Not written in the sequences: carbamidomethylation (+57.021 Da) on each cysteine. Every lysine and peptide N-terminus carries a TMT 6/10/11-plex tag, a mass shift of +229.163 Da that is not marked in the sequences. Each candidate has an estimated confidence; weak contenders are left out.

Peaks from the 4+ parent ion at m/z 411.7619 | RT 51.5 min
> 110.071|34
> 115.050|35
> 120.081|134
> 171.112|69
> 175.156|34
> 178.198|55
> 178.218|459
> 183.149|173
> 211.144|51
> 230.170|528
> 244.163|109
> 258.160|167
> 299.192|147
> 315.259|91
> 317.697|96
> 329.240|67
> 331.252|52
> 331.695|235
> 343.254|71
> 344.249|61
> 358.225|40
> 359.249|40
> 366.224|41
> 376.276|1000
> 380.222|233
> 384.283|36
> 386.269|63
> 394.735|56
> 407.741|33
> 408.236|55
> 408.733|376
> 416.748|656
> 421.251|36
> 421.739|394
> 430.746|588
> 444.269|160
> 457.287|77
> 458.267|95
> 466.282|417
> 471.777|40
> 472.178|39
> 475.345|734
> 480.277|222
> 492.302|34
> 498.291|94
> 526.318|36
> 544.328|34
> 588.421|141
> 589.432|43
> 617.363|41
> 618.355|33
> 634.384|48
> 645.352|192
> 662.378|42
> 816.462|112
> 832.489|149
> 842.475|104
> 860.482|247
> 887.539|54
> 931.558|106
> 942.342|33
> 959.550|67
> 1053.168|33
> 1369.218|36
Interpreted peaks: 376.276 = y1 | 475.345 = y2 | 588.421 = y3 | 386.269 = b1 | 258.160 = b2 2+ | 662.378 = b3 | 331.695 = b3 2+ | 380.222 = b4 2+ | 860.482 = b5 | 430.746 = b5 2+ | 959.550 = b6 | 480.277 = b6 2+ | 359.249 = y1-NH3 | 498.291 = b2-NH3 | 645.352 = b3-NH3 | 842.475 = b5-H2O | 421.739 = b5-H2O 2+ | 634.384 = a3 | 832.489 = a5 | 931.558 = a6 | 183.149 = internal PL-CO | 211.144 = internal PL | 120.081 = Imm-F | 230.170 = intact tag
Putative peptide: REFPTVPLVK
Confidence: very high
Chemical formula: C72[13C]8H132N16[15N]2O18
Bonds covered: 9 of 9
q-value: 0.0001
Source protein: UTP--glucose-1-phosphate uridylyltransferase (Ugp2, Q91ZJ5)
Order not shown by the fragments: none

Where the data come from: Biological source: Mus musculus. Sample details: run type: fraction series; material: soleus muscle. Peptides were generated by digestion with trypsin. The instrument was LTQ Orbitrap Elite, and the fragmentation method was HCD.